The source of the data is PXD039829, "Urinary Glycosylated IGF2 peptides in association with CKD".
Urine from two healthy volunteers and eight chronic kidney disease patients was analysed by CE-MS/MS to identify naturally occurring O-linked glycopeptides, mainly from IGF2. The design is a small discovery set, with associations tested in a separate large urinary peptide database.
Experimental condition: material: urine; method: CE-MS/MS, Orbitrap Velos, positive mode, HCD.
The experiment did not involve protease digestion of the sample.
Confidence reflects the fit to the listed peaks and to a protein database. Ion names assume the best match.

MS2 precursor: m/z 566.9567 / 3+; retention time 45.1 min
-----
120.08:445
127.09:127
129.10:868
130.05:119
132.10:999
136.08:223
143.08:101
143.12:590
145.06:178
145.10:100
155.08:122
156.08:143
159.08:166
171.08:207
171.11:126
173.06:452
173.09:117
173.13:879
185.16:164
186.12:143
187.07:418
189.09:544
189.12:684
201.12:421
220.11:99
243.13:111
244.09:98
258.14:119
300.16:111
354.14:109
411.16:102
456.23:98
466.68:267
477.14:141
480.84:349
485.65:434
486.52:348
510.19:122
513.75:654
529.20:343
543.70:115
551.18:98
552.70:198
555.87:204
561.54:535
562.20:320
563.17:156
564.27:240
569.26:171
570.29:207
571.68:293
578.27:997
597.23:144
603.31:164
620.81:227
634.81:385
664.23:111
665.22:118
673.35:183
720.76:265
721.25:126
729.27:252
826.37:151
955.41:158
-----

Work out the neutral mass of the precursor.
Applying (m/z − 1.00728) × 3 yields 1697.848 Da.

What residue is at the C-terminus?
The residue is leucine or isoleucine (L/I).

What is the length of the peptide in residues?
16 residues.

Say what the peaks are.
132.10 [y1], 171.11 [y2-H2O], 173.13 [a2], 189.12 [y2], 201.12 [b2], 258.14 [b3], 300.16 [y3-H2O], 354.14 [internal DTH], 456.23 [b9^2], 513.75 [b10^2], 569.26 [b11-H2O^2], 578.27 [b11^2], 634.81 [b12^2], 673.35 [b7]

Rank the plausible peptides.
SLGTKADTHDEILEGL
Confidence in the match: 99%

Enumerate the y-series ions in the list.
y1 and y2.